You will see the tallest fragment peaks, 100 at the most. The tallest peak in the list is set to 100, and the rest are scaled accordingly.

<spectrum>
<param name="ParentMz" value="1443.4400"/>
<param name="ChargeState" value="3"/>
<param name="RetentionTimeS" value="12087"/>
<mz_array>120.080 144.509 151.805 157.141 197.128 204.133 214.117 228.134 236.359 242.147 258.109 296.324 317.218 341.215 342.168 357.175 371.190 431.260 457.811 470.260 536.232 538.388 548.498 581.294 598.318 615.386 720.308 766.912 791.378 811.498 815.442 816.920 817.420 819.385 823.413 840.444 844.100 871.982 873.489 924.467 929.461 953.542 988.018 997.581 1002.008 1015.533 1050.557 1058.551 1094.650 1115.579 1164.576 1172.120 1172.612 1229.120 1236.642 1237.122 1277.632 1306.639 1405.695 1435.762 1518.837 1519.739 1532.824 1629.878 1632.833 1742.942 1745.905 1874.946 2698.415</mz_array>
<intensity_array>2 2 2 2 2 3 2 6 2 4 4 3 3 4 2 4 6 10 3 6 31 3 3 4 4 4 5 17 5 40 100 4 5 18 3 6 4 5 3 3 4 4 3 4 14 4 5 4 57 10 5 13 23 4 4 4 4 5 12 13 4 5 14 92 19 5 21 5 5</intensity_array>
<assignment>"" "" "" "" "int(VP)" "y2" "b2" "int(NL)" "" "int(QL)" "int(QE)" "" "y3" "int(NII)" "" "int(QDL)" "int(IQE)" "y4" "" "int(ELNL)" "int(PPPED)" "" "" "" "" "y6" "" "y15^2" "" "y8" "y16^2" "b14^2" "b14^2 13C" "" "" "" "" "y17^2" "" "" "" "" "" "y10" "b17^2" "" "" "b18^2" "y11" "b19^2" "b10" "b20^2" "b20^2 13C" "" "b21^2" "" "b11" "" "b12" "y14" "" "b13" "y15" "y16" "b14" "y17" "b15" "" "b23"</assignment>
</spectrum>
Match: VNLSQDLEHQLQNIIQELNLEILPPPEDPSVPVALNIGK picked at isotope +1
Confidence: 90%
Formula: C193H316N50O62
Monoisotopic mass: 4326.3111 Da
Species: Homo sapiens

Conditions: Sample source (organism): Homo sapiens. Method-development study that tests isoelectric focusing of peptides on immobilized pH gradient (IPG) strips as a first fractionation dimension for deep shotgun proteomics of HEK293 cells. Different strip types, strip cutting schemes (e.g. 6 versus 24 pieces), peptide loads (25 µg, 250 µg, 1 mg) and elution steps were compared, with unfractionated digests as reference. Sample conditions: run type: fraction series; strain: HEK293; material: cells; dose: 1 mg peptide; fraction: 01. Cleaved with trypsin. Fragmentation by HCD.